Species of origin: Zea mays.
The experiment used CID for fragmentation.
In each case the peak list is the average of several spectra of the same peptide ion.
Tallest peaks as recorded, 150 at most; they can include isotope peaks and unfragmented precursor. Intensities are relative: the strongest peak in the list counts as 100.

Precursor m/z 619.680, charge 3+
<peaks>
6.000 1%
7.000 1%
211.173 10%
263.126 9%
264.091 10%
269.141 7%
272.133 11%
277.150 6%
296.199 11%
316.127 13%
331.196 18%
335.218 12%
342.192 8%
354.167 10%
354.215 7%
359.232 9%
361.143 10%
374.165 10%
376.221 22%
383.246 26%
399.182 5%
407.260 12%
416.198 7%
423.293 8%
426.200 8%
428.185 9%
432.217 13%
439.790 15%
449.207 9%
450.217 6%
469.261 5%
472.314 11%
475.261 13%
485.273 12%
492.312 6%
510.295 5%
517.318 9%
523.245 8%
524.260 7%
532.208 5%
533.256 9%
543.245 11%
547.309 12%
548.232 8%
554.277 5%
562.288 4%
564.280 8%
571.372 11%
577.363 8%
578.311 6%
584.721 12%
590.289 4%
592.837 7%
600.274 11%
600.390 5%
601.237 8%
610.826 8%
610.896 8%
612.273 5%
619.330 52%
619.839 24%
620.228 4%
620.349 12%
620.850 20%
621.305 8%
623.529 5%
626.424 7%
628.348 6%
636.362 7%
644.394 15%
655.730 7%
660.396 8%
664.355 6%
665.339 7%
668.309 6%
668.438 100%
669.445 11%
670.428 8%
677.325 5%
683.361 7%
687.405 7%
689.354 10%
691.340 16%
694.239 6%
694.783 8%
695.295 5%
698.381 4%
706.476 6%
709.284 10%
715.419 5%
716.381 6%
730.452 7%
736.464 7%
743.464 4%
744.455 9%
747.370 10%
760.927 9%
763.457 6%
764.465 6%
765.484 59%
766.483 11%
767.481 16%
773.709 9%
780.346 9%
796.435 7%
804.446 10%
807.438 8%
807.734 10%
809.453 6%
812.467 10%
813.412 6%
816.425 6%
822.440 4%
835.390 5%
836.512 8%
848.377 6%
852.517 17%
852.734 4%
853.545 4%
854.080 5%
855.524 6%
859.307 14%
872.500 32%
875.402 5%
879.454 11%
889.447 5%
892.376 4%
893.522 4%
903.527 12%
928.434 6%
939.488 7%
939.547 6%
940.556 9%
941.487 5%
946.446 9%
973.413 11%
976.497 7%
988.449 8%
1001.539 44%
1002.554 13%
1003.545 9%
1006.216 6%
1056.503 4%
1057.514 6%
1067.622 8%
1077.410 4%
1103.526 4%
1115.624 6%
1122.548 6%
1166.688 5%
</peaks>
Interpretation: IYVWEVQSSPPVLIAR 0.99
PTMs: none | Molecular formula: C88H137N21O23 | Monoisotopic mass: 1856.0196 Da | Share of listed intensity explained: 25% | Protein: Polycomb group protein FIE2 (FIE2, Q8VZY6)
Marked peaks:
y3	359.232
y4	472.314
y5	571.372
y6	668.438
y7	765.484
y7^2	383.246
y8	852.517
y9	939.547
y10	1067.622
y11	1166.688
b2	277.150
b3	376.221
b4	562.288
b5	691.340
b8-17	988.449
int PPVL	407.260
int PVLI	423.293
int YVW	449.207
int WEVQ	543.245
y6 isotope	669.445
y7 isotope	766.483